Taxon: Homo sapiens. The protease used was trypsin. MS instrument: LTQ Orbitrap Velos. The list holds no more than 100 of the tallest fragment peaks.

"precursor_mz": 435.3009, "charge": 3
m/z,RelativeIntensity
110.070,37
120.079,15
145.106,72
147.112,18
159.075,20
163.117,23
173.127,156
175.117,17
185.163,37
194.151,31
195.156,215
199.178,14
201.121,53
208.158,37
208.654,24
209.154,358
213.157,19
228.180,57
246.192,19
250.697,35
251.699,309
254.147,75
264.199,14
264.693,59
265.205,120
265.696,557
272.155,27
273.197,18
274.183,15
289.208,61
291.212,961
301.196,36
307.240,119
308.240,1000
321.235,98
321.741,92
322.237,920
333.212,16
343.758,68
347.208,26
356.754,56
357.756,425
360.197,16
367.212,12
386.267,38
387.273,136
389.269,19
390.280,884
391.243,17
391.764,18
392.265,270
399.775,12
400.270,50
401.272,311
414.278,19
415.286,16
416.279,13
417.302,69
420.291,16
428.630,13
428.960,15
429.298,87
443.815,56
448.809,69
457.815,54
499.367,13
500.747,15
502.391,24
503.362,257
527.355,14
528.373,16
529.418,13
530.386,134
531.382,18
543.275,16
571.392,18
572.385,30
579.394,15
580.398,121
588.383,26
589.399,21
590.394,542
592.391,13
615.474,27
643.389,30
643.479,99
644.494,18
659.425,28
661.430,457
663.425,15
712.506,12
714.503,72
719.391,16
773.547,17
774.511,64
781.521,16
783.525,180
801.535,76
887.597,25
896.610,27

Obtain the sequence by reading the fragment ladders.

The precursor sits at m/z 435.3009 with charge 3+, so the neutral mass is 1302.881 Da.

y ions: C-terminus first, starting mass water plus a proton (19.018):
y1 291.212: +272.194 = K(+144.10)
y2 390.280: +99.068 = V
y3 503.362: +113.082 = L/I
y4 590.394: +87.032 = S
y5 661.430: +71.036 = A
y6 774.511: +113.081 = L/I
y7 887.597: +113.086 = L/I
Gap from the last y ion to MH+: 416.29 = K(+144.10) with the terminal +144.10

b ladder as read from the N-terminus, with a proton (1.007) as the base:
b1 417.302: +416.295 = K(+144.10) with the terminal +144.10
b2 530.386: +113.084 = L/I
b4 714.503: +184.117 = possibly A + L/I
b5 801.535: +87.032 = S
Delta mass, final b ion to full peptide (MH+ minus water): 484.34 = a stretch of undetermined residues

Spectrum assigned to (itraq4)-K(itraq4)LLASLVK(itraq4) (calc. 1302.896 Da). Note that the steps do not separate L from I.

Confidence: 0.99
Marked peaks: 145.106 is tag ion | 159.075 is internal AS | 173.127 is internal SL-CO | 185.163 is internal LV-CO | 201.121 is internal SL | 209.154 is b1 2+ | 213.157 is internal LV | 254.147 is internal LAS-H2O | 265.696 is b2 2+ | 272.155 is internal LAS | 273.197 is y1-H2O | 274.183 is y1-NH3 | 291.212 is y1 | 322.237 is b3 2+ | 357.756 is b4 2+ | 390.280 is y2 | 392.265 is b5-H2O 2+ | 401.272 is b5 2+ | 417.302 is b1 | 429.298 is precursor-H2O 3+ | 448.809 is b6-H2O 2+ | 457.815 is b6 2+ | 502.391 is a2 | 503.362 is y3 | 530.386 is b2 | 531.382 is b2 isotope | 572.385 is y4-H2O | 590.394 is y4 | 615.474 is a3 | 661.430 is y5 | 714.503 is b4 | 773.547 is a5 | 774.511 is y6 | 783.525 is b5-H2O | 801.535 is b5 | 887.597 is y7 | 896.610 is b6-H2O